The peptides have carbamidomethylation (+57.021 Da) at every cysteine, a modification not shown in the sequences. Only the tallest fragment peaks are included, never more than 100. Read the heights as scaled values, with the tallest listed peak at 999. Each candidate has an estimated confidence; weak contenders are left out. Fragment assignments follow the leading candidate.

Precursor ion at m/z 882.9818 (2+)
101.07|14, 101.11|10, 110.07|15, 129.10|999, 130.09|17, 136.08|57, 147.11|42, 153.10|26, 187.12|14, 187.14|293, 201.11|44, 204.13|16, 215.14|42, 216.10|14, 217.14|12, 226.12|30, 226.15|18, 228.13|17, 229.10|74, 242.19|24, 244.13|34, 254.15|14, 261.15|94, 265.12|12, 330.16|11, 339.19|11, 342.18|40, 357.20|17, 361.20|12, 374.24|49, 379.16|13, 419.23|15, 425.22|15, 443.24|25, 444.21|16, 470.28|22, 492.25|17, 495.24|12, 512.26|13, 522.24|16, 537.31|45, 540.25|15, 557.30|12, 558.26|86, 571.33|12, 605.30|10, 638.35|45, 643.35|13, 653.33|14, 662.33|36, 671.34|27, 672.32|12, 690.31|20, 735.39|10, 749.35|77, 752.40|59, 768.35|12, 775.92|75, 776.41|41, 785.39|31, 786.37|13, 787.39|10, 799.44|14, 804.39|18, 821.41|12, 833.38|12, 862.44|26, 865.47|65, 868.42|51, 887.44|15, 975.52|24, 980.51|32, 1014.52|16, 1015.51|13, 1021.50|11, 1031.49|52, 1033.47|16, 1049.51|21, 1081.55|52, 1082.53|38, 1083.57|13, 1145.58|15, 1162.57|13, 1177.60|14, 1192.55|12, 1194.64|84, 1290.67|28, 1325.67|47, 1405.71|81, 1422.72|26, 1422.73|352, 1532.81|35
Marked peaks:
mz,ion
147.11,y1
261.15,y2
374.24,y3
537.31,y4
638.35,y5
752.40,y6
865.47,y7
980.51,y8
1081.55,y9
1194.64,y10
1325.67,y11
1422.73,y12
775.92,y13^2
215.14,b2
571.33,b5
129.10,y1-H2O
130.09,y1-NH3
244.13,y2-NH3
1177.60,y10-NH3
1405.71,y12-NH3
1532.81,y13-H2O
187.14,a2
330.16,internal-LTD
342.18,internal-PML
379.16,internal-NTY
444.21,internal-TDLN
470.28,internal-IKPM
492.25,internal-LNTY
558.26,internal-PMLTD
671.34,internal-PMLTDL
101.11,imm K
136.08,imm Y
Matches:
1) TIKPMLTDLNTYLNK (99%)
Modifications: none | Formula: C79H133N19O24S | Calculated mass: 1763.9492 Da | Precursor mass error: -0.1 ppm | Intensity explained: 70% | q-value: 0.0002 | Neutral mass: 1763.949 Da | Order not fixed by the main ion series: T1-I2

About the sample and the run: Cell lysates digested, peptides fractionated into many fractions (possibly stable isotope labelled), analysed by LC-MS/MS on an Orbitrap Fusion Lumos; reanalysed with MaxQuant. Peptides were generated by digestion with trypsin. Spectra were acquired on Orbitrap Fusion Lumos.